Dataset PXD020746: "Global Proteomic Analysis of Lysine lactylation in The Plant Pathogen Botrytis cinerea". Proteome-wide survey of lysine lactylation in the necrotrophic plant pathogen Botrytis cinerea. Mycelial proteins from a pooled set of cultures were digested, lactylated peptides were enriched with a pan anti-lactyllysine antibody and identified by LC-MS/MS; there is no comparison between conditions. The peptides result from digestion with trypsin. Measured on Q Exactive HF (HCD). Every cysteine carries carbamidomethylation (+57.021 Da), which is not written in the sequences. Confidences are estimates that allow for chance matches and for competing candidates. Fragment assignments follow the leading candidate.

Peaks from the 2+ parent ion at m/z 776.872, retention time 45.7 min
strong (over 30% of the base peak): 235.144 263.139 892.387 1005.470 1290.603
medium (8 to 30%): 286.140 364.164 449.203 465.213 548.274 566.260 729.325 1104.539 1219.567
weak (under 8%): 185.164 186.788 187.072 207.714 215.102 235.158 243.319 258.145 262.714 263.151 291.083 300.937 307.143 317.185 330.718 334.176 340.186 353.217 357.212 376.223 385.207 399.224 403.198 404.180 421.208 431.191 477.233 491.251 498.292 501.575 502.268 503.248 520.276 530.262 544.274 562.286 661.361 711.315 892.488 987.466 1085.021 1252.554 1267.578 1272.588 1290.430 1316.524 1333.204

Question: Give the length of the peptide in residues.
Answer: A total of 13 residues.

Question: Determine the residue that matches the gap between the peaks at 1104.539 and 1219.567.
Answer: The spacing of 115.028 matches aspartate (D), whose residue mass is 115.027.

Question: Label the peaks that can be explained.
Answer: 307.143: y(2) +CK, 364.164: y(3) +G, 465.213: y(4) +T, 566.260: y(5) +T, 729.325: y(6) +Y, 892.387: y(7) +Y, 1005.470: y(8) +I, 1104.539: y(9) +V, 1219.567: y(10) +D, 1290.603: y(11) +A, 263.139: b(2) +YV, 334.176: b(3) +A, 449.203: b(4) +D, 548.274: b(5) +V, 661.361: b(6) +I, 711.315: y(6)-H2O, 1272.588: y(11)-H2O, 431.191: b(4)-H2O, 530.262: b(5)-H2O, 235.144: a(2), 421.208: a(4), 520.276: a(5), 187.072: internal-AD, 215.102: internal-DV, 286.140: internal-VAD, 376.223: internal-VIY, 385.207: internal-VADV, 399.224: internal-ADVI, 491.251: internal-DVIY

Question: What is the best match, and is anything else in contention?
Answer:
1) YVADVIYYTTGCK (confident)

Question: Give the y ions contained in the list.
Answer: y2, y3, y4, y5, y6, y7, y8, y9, y10 and y11.